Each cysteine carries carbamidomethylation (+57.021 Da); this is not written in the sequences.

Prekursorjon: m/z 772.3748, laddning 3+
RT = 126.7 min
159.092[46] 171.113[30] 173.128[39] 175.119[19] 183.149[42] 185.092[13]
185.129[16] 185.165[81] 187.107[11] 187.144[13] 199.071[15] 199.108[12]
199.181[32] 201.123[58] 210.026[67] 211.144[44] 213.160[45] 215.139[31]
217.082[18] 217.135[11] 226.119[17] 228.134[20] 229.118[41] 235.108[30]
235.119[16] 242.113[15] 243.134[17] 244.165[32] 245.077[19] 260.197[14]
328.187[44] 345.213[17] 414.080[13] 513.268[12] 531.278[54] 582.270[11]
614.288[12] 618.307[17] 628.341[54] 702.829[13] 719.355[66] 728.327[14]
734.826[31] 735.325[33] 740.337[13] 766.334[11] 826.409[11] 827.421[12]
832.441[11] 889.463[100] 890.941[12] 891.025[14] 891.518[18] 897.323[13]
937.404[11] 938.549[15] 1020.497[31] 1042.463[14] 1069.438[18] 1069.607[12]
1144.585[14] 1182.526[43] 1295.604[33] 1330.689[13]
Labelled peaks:
531.278  y5
618.307  y6 +S
719.355  y7 +T
832.441  y8 +L
889.463  y9 +G
1020.497  y10 +M
245.077  b2 +DE
1069.438  b9
1182.526  b10 +L
1295.604  b11 +I
513.268  y5-H2O
217.082  a2
159.092  immonium W
Candidate sequences:
1. DEGWLAEHMLIMGLTSPTGEK (prob. 0.90)
Modified residues: none; Calculated mass: 2314.0974 Da; Precursor mass error: +2.3 ppm; Share of listed intensity explained: 28%; Bonds covered: 9 of 20; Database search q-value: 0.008; Species: Porites lobata; Precursor neutral mass: 2314.103 Da

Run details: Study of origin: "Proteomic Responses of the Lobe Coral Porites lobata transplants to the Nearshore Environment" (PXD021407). The sample was taken from Porites lobata. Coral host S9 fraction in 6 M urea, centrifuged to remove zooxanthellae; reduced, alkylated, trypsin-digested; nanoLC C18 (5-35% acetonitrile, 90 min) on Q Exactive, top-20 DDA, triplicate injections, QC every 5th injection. The digest was prepared with trypsin. Run on Q Exactive, fragmented with HCD.